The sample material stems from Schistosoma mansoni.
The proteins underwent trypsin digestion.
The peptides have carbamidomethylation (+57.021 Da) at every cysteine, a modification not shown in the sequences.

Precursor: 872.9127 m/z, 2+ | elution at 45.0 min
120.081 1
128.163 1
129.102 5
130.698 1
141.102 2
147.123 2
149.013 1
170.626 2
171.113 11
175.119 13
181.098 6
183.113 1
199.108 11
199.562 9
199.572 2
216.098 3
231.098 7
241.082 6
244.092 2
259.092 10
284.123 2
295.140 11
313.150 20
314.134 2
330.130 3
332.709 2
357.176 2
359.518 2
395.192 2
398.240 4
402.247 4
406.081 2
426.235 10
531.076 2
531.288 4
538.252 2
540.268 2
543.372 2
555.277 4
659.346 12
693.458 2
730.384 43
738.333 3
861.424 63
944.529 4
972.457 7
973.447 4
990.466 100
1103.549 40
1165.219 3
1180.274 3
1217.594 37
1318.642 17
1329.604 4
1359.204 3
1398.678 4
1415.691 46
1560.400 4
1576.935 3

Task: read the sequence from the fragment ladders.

Precursor (2+) at m/z 872.9127: neutral mass 1743.811 Da.

y ions read from the C-terminal end; the starting point is water plus a proton (19.018):
y1 175.119: +156.101 = R
y3 402.247: +227.128 = a gap that may be A + R, or L/I + N, or Q + V (this step gives no order)
y4 531.288: +129.041 = E
y5 659.346: +128.058 = Q
y6 730.384: +71.038 = A
y7 861.424: +131.040 = M
y8 990.466: +129.042 = E
y9 1103.549: +113.083 = L/I
y10 1217.594: +114.045 = N
y11 1318.642: +101.048 = T
y12 1415.691: +97.049 = P
From the last y ion to the whole peptide (MH+): 329.13 = an unread stretch

b-ion series, N-terminus onward, starting at 1.007 (a proton):
b2 259.092: +258.085 = maybe E + E
b3 330.130: +71.038 = A

From these steps alone: [258.085]APTNLEMAQE[227.128]R. L stands for leucine or isoleucine, which have the same mass.

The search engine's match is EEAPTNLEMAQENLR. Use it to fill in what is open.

258.085 = EE (calculated 258.085)
227.128 = NL (calculated 227.127)
Its calculated mass is 1743.810 Da, and the precursor gives 1743.811.

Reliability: 99%
Peak annotations:
- internal PT-CO, 171.11
- y1, 175.12
- internal PT-H2O, 181.10
- internal PT, 199.11
- internal TN, 216.10
- a2, 231.10
- b2-H2O, 241.08
- internal EN, 244.09
- b2, 259.09
- internal PTN-H2O, 295.14
- internal PTN, 313.15
- b3, 330.13
- internal NLE, 357.18
- y3, 402.25
- internal PTNL, 426.24
- y4, 531.29
- internal PTNLE, 555.28
- y5, 659.35
- y6, 730.38
- b7-NH3, 738.33
- y7, 861.42
- y8-H2O, 972.46
- y8-NH3, 973.45
- y8, 990.47
- y9, 1103.55
- y10, 1217.59
- y11, 1318.64
- y12-NH3, 1398.68
- y12, 1415.69